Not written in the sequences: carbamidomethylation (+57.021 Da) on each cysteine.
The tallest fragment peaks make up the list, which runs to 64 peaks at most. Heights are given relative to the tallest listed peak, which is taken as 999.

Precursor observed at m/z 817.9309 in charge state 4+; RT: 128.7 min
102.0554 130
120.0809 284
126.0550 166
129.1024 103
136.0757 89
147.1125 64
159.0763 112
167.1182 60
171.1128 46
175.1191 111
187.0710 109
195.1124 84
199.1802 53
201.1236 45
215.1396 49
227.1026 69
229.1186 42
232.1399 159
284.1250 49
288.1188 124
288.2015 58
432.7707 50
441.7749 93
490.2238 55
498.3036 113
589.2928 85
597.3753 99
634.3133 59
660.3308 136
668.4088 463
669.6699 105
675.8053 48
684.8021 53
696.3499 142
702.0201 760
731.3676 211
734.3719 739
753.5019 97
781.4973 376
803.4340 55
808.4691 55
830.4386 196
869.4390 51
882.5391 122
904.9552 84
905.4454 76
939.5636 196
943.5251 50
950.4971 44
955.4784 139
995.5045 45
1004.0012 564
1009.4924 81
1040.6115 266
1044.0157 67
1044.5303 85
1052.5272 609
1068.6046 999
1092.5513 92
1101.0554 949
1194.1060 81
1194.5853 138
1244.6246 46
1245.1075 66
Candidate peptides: {"LRLDVAITGEPPPTATWLRGDEVFTATEGR": 0.99}
Calculated mass: 3267.6888 Da; Precursor mass error: +1.7 ppm; Explained intensity: 79%; Bond coverage: 16 of 29; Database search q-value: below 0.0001; From protein: Myosin-binding protein C, fast-type (Mybpc2, Q5XKE0); Residues: 557-586; Protein's organism: Mus musculus; Order not shown by the fragments: L1-D4, T16-D21, E22-F24, T25-E28
Ion assignments:
mz,ion
175.1191,y1
232.1399,y2
634.3133,y6
1009.4924,y9
869.4390,y15++
904.9552,y16++
955.4784,y17++
1004.0012,y18++
669.6699,y18+++
1052.5272,y19++
702.0201,y19+++
1101.0554,y20++
734.3719,y20+++
498.3036,b4
597.3753,b5
668.4088,b6
781.4973,b7
882.5391,b8
441.7749,b8++
939.5636,b9
1068.6046,b10
1044.0157,y19-NH3++
432.7707,b8-H2O++
753.5019,a7
1040.6115,a10
159.0763,int(TG)
167.1182,int(PP-CO)
171.1128,int(VA)
187.0710,int(GE)
195.1124,int(PP)
201.1236,int(LD-CO)
215.1396,int(IT)
227.1026,int(EP)
229.1186,int(LD)
284.1250,int(GEP)
288.1188,int(TGE)
102.0554,Imm-E
120.0809,Imm-F

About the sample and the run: Sample origin: Mus musculus. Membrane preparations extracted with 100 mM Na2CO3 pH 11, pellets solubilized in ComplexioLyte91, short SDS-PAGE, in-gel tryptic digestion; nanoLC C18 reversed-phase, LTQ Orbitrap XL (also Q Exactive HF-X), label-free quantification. Experimental condition: genotype: wild type; material: skeletal muscle; extract: integral membrane fraction (carbonate-extracted); time: adult. The protease used was trypsin.